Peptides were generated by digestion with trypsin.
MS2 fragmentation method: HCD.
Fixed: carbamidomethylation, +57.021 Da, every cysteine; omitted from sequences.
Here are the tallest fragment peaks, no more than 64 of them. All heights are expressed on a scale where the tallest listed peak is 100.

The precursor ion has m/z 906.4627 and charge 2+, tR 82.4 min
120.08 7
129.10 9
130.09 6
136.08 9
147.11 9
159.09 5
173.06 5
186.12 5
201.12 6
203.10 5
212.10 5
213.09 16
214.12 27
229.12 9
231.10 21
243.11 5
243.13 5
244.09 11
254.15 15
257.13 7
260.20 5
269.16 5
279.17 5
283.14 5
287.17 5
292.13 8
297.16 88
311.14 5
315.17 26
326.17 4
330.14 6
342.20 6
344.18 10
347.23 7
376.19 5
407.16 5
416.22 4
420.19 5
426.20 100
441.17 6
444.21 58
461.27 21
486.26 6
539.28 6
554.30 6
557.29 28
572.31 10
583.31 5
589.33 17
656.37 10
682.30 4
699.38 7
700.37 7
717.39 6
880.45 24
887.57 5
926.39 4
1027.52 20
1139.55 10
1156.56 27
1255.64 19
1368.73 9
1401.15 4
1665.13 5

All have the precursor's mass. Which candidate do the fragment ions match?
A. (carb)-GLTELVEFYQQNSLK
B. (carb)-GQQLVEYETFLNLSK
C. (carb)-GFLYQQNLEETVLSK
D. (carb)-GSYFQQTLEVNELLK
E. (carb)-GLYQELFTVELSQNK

A, sequence (carb)-GLTELVEFYQQNSLK. Matches among the b and y ions: 16 for A, 3 for B, 2 for C, 2 for D and 3 for E.

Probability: 0.99
Matched peaks: y1 147.11 | y2 260.20 | y3 347.23 | y4 461.27 | y5 589.33 | y6 717.39 | y7 880.45 | y8 1027.52 | y9 1156.56 | y10 1255.64 | y11 1368.73 | b2 214.12 | b3 315.17 | b4 444.21 | b5 557.29 | b6 656.37 | y1-H2O 129.10 | y1-NH3 130.09 | y5-NH3 572.31 | y6-H2O 699.38 | y6-NH3 700.37 | y9-NH3 1139.55 | b3-H2O 297.16 | b4-H2O 426.20 | b5-H2O 539.28 | a2 186.12 | a3 287.17 | a4 416.22 | SL internal 201.12 | TE-CO internal 203.10 | TE-H2O internal 213.09 | VE internal 229.12 | TE internal 231.10 | QN internal 243.11 | EL internal 243.13 | QQ internal 257.13 | FY-CO internal 283.14 | YQ internal 292.13 | FY internal 311.14 | LTE-H2O internal 326.17 | QNS internal 330.14 | ELV internal 342.20 | LTE internal 344.18 | VEF internal 376.19 | YQQ internal 420.19 | immonium F 120.08 | immonium Y 136.08